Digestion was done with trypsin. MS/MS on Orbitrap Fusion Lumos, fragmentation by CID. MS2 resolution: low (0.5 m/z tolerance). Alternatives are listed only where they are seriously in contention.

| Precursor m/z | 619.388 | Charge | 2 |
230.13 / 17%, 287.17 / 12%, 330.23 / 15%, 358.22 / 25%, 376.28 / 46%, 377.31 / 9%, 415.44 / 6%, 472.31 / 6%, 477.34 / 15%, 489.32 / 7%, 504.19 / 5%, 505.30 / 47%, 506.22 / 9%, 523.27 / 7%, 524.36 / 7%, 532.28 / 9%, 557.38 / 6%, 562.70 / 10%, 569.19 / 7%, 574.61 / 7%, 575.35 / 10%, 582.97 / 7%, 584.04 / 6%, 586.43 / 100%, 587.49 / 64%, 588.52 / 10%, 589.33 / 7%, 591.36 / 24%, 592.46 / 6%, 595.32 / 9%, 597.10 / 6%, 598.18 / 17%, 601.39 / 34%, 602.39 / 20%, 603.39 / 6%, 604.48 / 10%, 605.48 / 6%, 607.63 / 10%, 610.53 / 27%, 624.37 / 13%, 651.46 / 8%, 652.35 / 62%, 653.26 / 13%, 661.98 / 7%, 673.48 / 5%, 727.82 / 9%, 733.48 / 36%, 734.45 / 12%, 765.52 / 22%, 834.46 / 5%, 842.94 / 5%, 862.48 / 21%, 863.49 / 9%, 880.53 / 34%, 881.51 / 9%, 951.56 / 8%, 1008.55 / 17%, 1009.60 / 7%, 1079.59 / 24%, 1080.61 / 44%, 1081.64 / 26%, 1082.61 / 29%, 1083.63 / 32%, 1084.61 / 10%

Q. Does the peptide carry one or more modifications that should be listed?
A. Yes; a TMT 6/10/11-plex tag on the N-terminus and a TMT 6/10/11-plex tag on K7.

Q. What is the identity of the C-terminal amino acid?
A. That is lysine (K).

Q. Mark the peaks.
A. {"287.17": "b1", "330.23": "a2", "358.22": "b2", "376.28": "y1", "377.31": "y1 isotope", "472.31": "y2-NH3", "477.34": "a3", "489.32": "y2", "505.30": "b3", "506.22": "b3 isotope", "586.43": "y3", "610.53": "precursor-H2O++", "624.37": "a4", "652.35": "b4", "653.26": "b4 isotope", "733.48": "y4", "734.45": "y4 isotope", "834.46": "a6", "862.48": "b6", "880.53": "y5", "881.51": "y5 isotope", "951.56": "y6"}

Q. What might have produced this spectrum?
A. (+229.16)-GAFFPLK(+229.16) - firm, 99%

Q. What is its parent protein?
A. Phospholipid transfer protein (Pltp, P55065), residues 236 to 242.